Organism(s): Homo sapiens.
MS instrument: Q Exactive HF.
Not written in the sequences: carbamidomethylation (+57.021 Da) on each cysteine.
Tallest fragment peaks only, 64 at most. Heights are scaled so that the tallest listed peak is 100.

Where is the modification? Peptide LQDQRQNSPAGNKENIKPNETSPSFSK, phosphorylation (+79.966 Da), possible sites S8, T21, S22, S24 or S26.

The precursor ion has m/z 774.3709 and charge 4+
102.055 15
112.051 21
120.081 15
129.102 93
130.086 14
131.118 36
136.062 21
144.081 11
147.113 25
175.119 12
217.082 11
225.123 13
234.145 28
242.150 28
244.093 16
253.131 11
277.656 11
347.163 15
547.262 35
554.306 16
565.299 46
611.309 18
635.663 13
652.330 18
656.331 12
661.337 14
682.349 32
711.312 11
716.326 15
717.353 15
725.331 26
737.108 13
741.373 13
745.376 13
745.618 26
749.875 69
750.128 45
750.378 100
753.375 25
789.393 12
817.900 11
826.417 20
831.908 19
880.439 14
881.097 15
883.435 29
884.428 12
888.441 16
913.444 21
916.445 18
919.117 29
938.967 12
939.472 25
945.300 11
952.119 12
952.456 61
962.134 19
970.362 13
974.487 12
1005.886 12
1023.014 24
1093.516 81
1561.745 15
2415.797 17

y10++ at 547.262, y19+++ at 682.349 and y10 at 1093.516 can be matched with the modification on S8, but not with it on T21. The signal assigned to y10++ at 547.262, y19+++ at 682.349 and y10 at 1093.516 is compatible with S8 and not with S22. Putting the modification on S8 matches y10++ at 547.262, y5 at 565.299 and y10 at 1093.516; putting it on S24 does not. LQDQRQNS[+79.9663]PAGNKENIKPNETSPSFSK, with S8 as the site.

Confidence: 99%
Annotation: 147.113 -> y1, 234.145 -> y2, 565.299 -> y5, 652.330 -> y6, 753.375 -> y7, 1093.516 -> y10, 547.262 -> y10++, 611.309 -> y11++, 789.393 -> y14++, 938.967 -> y17++, 974.487 -> y18++, 1023.014 -> y19++, 682.349 -> y19+++, 913.444 -> y24+++, 242.150 -> b2, 883.435 -> b7, 129.102 -> y1-H2O, 130.086 -> y1-NH3, 225.123 -> b2-NH3, 952.456 -> b8-H3PO4, 831.908 -> b15-H3PO4++, 888.441 -> b16-H3PO4++, 749.875 -> prec-H3PO4++++, 244.093 -> int. QD, 102.055 -> immonium E, 120.081 -> immonium F, 750.128 -> prec-H3PO4++++ 13C, 750.378 -> prec-H3PO4++++ 13C2, 884.428 -> b7 13C, 939.472 -> y17++ 13C